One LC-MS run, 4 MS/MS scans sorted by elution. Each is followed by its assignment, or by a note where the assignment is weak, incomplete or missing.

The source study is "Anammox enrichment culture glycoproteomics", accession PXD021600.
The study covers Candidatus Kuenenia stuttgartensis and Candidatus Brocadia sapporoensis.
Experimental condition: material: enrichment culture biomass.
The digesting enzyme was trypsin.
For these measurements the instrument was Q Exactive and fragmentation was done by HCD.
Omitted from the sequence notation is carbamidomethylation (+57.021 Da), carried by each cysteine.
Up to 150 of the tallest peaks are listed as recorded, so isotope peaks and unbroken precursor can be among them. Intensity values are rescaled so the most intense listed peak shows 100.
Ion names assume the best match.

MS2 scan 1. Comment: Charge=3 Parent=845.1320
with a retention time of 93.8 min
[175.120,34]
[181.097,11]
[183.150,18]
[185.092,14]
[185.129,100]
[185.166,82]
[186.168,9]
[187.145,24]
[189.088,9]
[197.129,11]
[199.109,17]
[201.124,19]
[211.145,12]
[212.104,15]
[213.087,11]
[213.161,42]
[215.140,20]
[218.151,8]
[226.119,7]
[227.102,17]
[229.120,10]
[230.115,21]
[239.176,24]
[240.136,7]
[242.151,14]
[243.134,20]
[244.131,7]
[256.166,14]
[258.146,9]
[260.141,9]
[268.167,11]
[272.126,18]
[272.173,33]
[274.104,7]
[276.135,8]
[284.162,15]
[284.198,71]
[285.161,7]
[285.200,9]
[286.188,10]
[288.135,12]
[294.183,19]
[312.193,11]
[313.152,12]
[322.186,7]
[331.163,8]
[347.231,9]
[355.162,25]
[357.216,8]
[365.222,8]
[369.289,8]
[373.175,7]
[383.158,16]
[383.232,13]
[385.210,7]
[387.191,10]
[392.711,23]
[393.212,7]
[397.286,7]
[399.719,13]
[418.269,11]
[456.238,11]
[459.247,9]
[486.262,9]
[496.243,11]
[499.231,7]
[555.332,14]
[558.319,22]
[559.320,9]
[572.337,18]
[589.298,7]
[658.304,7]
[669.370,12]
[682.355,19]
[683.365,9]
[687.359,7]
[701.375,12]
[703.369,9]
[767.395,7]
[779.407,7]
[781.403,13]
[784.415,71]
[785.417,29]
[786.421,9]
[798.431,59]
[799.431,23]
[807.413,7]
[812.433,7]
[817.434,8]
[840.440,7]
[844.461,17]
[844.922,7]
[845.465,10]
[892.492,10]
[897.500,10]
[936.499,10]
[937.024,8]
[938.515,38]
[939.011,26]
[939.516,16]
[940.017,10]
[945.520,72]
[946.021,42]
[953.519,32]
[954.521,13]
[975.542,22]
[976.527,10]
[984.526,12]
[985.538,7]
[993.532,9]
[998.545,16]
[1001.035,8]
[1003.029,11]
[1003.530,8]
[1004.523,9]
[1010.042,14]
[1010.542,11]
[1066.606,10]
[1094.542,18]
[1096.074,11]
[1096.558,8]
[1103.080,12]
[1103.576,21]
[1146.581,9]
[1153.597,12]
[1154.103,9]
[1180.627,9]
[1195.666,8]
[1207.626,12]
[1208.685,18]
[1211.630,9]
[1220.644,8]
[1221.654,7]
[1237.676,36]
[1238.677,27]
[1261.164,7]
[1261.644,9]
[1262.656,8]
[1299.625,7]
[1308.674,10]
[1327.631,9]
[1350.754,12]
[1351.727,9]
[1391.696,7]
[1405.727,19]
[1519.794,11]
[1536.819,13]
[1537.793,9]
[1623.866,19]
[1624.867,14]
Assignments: 347.23 [y3 +TVK] | 418.27 [y4 +A] | 555.33 [y5 +H] | 669.37 [y6 +N] | 953.52 [y9 +GNL] | 1066.61 [y10 +L] | 1237.68 [y12 +GN] | 1350.75 [y13 +I] | 1536.82 [y15 +GE] | 1623.87 [y16 +S] | 812.43 [y16^2] | 1004.52 [y20^2] | 185.13 [b2 +LA] | 284.20 [b3 +V] | 397.29 [b4 +I] | 201.12 [y4-17^2] | 936.50 [y9-17] | 1220.64 [y12-17] | 1519.79 [y15-17] | 369.29 [a4] | 240.14 [internal LSG-18] | 258.15 [internal LSG] | 272.13 [internal N(deam)GV] | 274.10 [internal SGE] | 357.22 [internal GVLS] | 385.21 [internal N(deam)GVL] | 387.19 [internal LSGE] | 285.20 [b3 13C] | 954.52 [y9 13C] | 1221.65 [y12-17 13C] | 1238.68 [y12 13C] | 1624.87 [y16 13C]
Putative peptide: LAVIEN(deam)GVLSGEIGNLGNLNHATVK
Reliability: strong
Chemical formula: C110H185N31O37
Calculated monoisotopic mass: 2532.3548 Da
Species: Kuenenia stuttgartiensis

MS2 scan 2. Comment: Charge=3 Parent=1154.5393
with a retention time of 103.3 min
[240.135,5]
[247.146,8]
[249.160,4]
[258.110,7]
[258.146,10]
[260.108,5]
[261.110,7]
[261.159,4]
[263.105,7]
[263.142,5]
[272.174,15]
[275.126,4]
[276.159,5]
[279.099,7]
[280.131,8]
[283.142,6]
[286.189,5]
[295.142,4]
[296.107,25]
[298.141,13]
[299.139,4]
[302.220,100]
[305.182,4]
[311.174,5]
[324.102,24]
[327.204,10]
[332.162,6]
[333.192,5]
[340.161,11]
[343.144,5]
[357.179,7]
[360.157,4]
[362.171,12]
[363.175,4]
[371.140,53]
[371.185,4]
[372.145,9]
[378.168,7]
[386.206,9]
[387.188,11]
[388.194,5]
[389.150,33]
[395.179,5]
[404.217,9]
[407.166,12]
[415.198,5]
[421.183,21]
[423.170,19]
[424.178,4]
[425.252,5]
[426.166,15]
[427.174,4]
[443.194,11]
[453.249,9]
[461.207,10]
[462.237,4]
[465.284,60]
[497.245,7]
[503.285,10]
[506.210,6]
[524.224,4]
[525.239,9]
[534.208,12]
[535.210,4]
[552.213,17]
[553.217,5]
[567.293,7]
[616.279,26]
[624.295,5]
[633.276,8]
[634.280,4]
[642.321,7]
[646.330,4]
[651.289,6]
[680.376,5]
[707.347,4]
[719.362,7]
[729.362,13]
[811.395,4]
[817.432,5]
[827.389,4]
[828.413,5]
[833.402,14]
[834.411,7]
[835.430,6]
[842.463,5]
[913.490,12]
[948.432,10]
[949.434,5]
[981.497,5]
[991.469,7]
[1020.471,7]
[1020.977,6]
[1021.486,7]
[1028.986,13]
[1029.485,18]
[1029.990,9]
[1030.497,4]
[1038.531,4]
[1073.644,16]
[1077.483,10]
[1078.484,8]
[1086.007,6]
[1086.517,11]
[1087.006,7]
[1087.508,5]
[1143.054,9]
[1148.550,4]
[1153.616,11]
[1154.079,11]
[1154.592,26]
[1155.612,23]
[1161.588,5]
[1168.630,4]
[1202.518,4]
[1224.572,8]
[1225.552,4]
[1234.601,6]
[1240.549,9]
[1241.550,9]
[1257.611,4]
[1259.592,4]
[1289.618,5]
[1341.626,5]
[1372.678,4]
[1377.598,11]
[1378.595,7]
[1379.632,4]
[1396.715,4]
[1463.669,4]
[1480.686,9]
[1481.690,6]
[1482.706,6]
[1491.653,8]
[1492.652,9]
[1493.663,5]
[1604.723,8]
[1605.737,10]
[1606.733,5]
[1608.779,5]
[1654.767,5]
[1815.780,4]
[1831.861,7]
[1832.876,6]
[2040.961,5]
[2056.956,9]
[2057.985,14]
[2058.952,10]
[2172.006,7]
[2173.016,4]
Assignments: 276.16 [y2 +EK] | 404.22 [y3 +Q] | 503.29 [y4 +V] | 719.36 [y6 +SE] | 833.40 [y7 +N] | 948.43 [y8 +D] | 1077.48 [y9 +E] | 1240.55 [y10 +Y] | 1377.60 [y11 +H] | 1491.65 [y12 +N] | 1604.72 [y13 +L] | 1831.86 [y15 +NI] | 2056.96 [y17 +PQ] | 1028.99 [y17^2] | 1086.01 [y18^2 +N] | 389.15 [b3 +EVC] | 552.21 [b4 +Y] | 651.29 [b5 +V] | 258.15 [y2-18] | 386.21 [y3-18] | 387.19 [y3-17] | 1020.47 [y17-17^2] | 371.14 [b3-18] | 534.21 [b4-18] | 633.28 [b5-18] | 524.22 [a4] | 327.20 [internal VIN] | 340.16 [internal NPQ] | 357.18 [internal EVQ] | 362.17 [internal DFV] | 378.17 [internal VYD] | 423.17 [internal VCY] | 426.17 [internal YDF] | 453.25 [internal INPQ] | 525.24 [internal VYDF] | 680.38 [internal PQNILN] | 363.18 [internal DFV 13C] | 372.15 [b3-18 13C] | 388.19 [y3-17 13C] | 427.17 [internal YDF 13C] | 535.21 [b4-18 13C] | 553.22 [b4 13C] | 634.28 [b5-18 13C] | 834.41 [y7 13C] | 949.43 [y8 13C] | 1020.98 [y17-17^2 13C] | 1021.49 [y17-17^2 13C2] | 1029.49 [y17^2 13C] | 1029.99 [y17^2 13C2] | 1030.50 [y17^2 13C3] | 1078.48 [y9 13C] | 1086.52 [y18^2 13C] | 1241.55 [y10 13C] | 1378.60 [y11 13C] | 1492.65 [y12 13C] | 1493.66 [y12 13C2] | 1605.74 [y13 13C] | 1606.73 [y13 13C2] | 1832.88 [y15 13C]
Putative peptide: EVCYVYDFVINPQNILNHYEDNSEVQEK selected as M+3
Reliability: weak
Other candidates: EVCYVYDFVIN(deam)PQNILNHYEDNSEVQEK selected as M+2 (very weak); EVCYVYDFVINPQN(deam)ILNHYEDNSEVQEK selected as M+2 (very weak)
A deamidated peptide is hard to tell from a heavier isotope of the unmodified one.
Species: Kuenenia stuttgartiensis

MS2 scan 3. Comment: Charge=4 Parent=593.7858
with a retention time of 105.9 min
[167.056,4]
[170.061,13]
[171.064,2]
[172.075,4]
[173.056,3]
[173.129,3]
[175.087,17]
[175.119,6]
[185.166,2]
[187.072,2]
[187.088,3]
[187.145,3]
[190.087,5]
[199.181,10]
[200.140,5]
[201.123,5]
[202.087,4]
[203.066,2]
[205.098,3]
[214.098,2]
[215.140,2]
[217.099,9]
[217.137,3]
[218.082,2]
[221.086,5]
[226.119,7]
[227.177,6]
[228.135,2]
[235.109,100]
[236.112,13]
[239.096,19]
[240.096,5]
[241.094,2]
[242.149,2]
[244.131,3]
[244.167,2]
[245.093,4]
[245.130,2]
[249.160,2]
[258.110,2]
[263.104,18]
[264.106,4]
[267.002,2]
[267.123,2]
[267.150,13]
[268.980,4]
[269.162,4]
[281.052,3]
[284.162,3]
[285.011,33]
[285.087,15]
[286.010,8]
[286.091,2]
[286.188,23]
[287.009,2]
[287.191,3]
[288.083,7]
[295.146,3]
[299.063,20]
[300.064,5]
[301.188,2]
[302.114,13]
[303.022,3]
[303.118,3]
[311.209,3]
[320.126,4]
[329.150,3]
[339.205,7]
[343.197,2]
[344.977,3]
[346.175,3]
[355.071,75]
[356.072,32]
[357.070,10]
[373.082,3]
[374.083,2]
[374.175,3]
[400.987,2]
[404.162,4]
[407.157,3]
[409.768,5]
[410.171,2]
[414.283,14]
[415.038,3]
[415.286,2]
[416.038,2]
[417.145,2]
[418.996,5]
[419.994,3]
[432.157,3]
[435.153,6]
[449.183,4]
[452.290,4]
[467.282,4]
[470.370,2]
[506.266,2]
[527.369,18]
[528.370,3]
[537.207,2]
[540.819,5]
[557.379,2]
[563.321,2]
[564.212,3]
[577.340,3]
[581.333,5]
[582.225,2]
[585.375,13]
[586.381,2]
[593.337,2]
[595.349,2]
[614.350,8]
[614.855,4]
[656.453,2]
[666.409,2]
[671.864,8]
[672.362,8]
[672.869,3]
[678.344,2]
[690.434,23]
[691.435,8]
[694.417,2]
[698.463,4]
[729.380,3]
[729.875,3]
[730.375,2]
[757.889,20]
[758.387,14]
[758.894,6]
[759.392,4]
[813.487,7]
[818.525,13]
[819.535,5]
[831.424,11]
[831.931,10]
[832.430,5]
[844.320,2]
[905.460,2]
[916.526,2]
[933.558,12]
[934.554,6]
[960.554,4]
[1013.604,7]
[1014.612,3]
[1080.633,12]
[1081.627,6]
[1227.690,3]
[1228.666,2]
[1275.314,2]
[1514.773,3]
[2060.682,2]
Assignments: 286.19 [y2 +PR(me)] | 414.28 [y3 +K] | 527.37 [y4 +L] | 690.43 [y5 +Y] | 818.53 [y6 +K] | 409.77 [y6^2] | 933.56 [y7 +D] | 467.28 [y7^2] | 1080.63 [y8 +F] | 540.82 [y8^2] | 1227.69 [y9 +F] | 614.35 [y9^2] | 671.86 [y10^2 +D] | 729.38 [y11^2 +D] | 1514.77 [y12 +G] | 757.89 [y12^2] | 831.42 [y13^2 +F] | 263.10 [b2 +DF] | 449.18 [b3 +W] | 564.21 [b4 +D] | 269.16 [y2-17] | 916.53 [y7-17] | 245.09 [b2-18] | 235.11 [a2] | 288.08 [internal GDD] | 320.13 [internal FGD] | 410.17 [internal DFF] | 435.15 [internal FGDD] | 236.11 [a2 13C] | 264.11 [b2 13C] | 287.19 [y2 13C] | 415.29 [y3 13C] | 528.37 [y4 13C] | 614.86 [y9^2 13C] | 672.36 [y10^2 13C] | 672.87 [y10^2 13C2] | 691.44 [y5 13C] | 729.88 [y11^2 13C] | 730.38 [y11^2 13C2] | 758.39 [y12^2 13C] | 758.89 [y12^2 13C2] | 759.39 [y12^2 13C3] | 819.54 [y6 13C] | 831.93 [y13^2 13C] | 832.43 [y13^2 13C2] | 934.55 [y7 13C] | 1081.63 [y8 13C]
Putative peptide: DFWDFFGDDFFDKYLKPR(me)
Reliability: moderate

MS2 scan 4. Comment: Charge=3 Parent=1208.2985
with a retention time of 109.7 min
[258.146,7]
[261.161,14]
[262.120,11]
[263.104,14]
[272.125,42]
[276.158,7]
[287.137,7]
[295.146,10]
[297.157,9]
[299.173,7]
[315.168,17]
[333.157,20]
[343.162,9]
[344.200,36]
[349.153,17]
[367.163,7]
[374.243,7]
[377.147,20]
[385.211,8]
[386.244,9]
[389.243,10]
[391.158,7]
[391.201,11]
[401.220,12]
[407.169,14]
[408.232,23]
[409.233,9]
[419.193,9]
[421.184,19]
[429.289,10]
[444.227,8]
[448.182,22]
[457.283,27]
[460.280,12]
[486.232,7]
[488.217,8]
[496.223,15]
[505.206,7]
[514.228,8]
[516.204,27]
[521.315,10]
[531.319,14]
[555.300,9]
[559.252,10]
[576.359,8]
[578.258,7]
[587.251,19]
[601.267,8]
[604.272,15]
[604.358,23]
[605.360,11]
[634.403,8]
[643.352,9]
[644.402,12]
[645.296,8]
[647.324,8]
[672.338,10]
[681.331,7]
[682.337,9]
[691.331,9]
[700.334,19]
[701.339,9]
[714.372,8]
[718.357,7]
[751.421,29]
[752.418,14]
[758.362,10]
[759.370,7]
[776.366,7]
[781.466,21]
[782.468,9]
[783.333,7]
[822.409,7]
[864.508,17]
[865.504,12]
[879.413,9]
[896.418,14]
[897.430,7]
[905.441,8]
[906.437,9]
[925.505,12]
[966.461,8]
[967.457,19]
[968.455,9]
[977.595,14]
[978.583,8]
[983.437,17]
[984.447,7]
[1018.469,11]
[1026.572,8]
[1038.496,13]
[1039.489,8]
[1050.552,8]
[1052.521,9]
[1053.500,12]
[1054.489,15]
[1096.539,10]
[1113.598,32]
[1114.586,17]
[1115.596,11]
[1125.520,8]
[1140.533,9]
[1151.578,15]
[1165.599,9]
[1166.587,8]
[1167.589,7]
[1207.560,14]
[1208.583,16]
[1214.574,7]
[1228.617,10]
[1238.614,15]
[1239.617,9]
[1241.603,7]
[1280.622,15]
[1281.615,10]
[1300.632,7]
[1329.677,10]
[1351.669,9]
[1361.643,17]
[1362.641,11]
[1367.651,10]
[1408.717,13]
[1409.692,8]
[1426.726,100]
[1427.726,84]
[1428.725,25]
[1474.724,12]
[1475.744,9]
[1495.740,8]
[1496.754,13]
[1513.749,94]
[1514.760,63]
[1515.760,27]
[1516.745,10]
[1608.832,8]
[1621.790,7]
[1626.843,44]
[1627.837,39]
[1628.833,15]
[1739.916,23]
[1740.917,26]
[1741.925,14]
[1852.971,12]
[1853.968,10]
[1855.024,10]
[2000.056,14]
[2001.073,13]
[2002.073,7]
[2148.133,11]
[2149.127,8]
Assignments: 276.16 [y2 +EK] | 389.24 [y3 +L] | 460.28 [y4 +A] | 531.32 [y5 +A] | 644.40 [y6 +L] | 781.47 [y7 +H] | 925.51 [y9 +GS] | 1026.57 [y10 +T] | 1113.60 [y11 +S] | 1228.62 [y12 +D] | 1329.68 [y13 +T] | 1426.73 [y14 +P] | 1513.75 [y15 +S] | 1626.84 [y16 +L] | 1739.92 [y17 +L] | 1852.97 [y18 +L] | 2000.06 [y19 +F] | 272.13 [b3 +GVD] | 419.19 [b4 +F] | 604.27 [b6 +NA] | 1018.47 [b10] | 1214.57 [b12 +PV] | 1361.64 [b13 +F] | 1474.72 [b14 +L] | 1621.79 [b15 +F] | 258.15 [y2-18] | 1408.72 [y14-18] | 1409.69 [y14-17] | 1495.74 [y15-18] | 1496.75 [y15-17] | 1608.83 [y16-18] | 516.20 [b5-17] | 587.25 [b6-17] | 700.33 [b7-17] | 391.20 [a4] | 261.16 [internal FL] | 262.12 [internal FN] | 263.10 [internal DF] | 295.15 [internal FF] | 299.17 [internal NAL] | 333.16 [internal FNA] | 344.20 [internal PVF] | 374.24 [internal FLL] | 377.15 [internal DFN] | 385.21 [internal AALE] | 408.23 [internal FLF] | 448.18 [internal DFNA] | 457.28 [internal PVFL] | 521.32 [internal LFFL] | 555.30 [internal FLFF] | 751.42 [internal PVFLFF] | 409.23 [internal FLF 13C] | 701.34 [b7-17 13C] | 752.42 [internal PVFLFF 13C] | 782.47 [y7 13C] | 1362.64 [b13 13C] | 1427.73 [y14 13C] | 1428.73 [y14 13C2] | 1514.76 [y15 13C] | 1515.76 [y15 13C2] | 1627.84 [y16 13C] | 1628.83 [y16 13C2] | 1740.92 [y17 13C] | 1741.93 [y17 13C2] | 1853.97 [y18 13C] | 2001.07 [y19 13C] | 2002.07 [y19 13C2]
Putative peptide: GVDFNALDGEPVFLFFLLLSPTDSTGSHLAALEK selected as M+2
Reliability: very strong
Chemical formula: C168H254N38O51
Calculated monoisotopic mass: 3619.8450 Da
Species: Kuenenia stuttgartiensis